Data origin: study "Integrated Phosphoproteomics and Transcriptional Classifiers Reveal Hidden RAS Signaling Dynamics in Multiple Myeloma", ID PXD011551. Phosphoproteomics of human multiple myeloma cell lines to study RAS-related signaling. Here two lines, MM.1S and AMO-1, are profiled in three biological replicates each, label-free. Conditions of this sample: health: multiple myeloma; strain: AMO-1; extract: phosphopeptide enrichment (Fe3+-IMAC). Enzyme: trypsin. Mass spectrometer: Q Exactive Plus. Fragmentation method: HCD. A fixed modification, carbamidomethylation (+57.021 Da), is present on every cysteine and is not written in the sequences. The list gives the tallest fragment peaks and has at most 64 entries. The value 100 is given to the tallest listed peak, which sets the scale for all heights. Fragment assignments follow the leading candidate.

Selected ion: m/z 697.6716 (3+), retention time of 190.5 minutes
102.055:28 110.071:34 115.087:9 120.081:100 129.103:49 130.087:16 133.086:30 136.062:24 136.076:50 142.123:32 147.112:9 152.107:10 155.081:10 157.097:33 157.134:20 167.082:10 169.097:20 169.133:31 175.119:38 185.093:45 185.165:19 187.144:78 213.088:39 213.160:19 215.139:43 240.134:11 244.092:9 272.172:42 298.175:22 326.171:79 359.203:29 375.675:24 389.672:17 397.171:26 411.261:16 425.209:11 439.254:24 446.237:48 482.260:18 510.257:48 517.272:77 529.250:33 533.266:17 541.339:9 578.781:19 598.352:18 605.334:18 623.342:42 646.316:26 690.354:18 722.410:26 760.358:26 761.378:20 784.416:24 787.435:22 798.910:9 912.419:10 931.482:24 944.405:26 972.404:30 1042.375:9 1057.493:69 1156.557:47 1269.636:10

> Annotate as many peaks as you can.
175.119: y1 +R, 272.172: y2 +P, 359.203: y3 +S, 446.237: y4 +S, 517.272: y5 +A, 646.316: y6 +E, 760.358: y7 +N, 1042.375: y9 +S(+79.97)D, 215.139: b2 +LT, 944.405: y9-H3PO4, 1057.493: y10-H3PO4, 529.250: y10-H3PO4(2+), 1156.557: y11-H3PO4, 578.781: y11-H3PO4(2+), 1269.636: y12-H3PO4, 187.144: a2, 326.171: internal PDI, 397.171: internal PSPD, 439.254: internal PDII, 510.257: internal PSPDI, 623.342: internal PSPDII, 102.055: imm E

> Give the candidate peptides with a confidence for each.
{"LTPSPDIIVLS(+79.97)DNEASSPR": 0.99}